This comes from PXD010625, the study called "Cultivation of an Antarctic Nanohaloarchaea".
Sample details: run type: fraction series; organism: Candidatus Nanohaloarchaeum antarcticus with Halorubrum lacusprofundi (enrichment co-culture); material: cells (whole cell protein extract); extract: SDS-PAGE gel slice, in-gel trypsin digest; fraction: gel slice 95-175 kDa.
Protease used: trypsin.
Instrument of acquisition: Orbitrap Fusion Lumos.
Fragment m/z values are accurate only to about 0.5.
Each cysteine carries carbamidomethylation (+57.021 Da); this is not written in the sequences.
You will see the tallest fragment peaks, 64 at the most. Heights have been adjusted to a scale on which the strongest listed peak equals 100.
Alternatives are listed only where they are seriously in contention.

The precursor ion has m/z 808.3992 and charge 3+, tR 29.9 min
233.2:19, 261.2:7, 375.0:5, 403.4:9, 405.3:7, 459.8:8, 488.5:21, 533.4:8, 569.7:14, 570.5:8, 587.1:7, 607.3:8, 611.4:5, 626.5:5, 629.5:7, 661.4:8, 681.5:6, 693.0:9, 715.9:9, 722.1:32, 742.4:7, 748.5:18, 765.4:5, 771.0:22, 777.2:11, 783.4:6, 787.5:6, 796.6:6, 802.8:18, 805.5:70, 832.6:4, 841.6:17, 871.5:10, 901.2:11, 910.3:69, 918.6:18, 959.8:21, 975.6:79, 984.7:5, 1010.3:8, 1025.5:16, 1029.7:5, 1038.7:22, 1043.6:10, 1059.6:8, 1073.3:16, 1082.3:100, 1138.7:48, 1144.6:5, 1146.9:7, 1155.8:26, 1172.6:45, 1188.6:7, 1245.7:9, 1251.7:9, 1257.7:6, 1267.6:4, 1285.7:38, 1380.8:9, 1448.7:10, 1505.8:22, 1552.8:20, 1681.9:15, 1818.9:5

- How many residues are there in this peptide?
  Peptide length = 22 residues.

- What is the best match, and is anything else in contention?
    LFSGTVHEGDELYGIGSQKTER, confident

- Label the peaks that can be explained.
  a2	233.2
b2	261.2
y6^2	375.0
y7^2	403.4
y8^2	459.8
y9^2 or b5-H2O	488.5
y4	533.4
y10^2	569.7
b11^2	587.1
y16^3	607.3
y11^2	626.5
y5	661.4
y19^3	693.0
b13-H2O^2 or y20-H2O^3	715.9
y20^3	722.1
b7	742.4
y6	748.5
y21^3	771.0
y14^2	777.2
y7-H2O	787.5
precursor-H2O^3	802.8
y7	805.5
y15-H2O^2	832.6
y15^2	841.6
b8	871.5
y16-H2O^2	901.2
y16^2	910.3
y8	918.6
y17^2	959.8
y9	975.6
y18^2 or b19^2	1010.3
b10-H2O	1025.5
y19-H2O^2	1029.7
y19^2	1038.7
b10	1043.6
y20^2	1082.3
y10	1138.7
a11	1144.6
y21^2	1155.8
b11	1172.6
y11	1251.7
a12	1257.7
b12-H2O	1267.6
b12	1285.7
y12	1380.8
b13	1448.7
b14	1505.8
y14	1552.8
y15	1681.9
y16	1818.9

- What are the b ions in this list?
  b2, b7, b8, b10, b11, b12, b13 and b14.

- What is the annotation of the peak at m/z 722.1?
  m/z 722.1 is due to y20^3, that is, the last 20 residues (SGTVHEGDELYGIGSQKTER), charge 3+.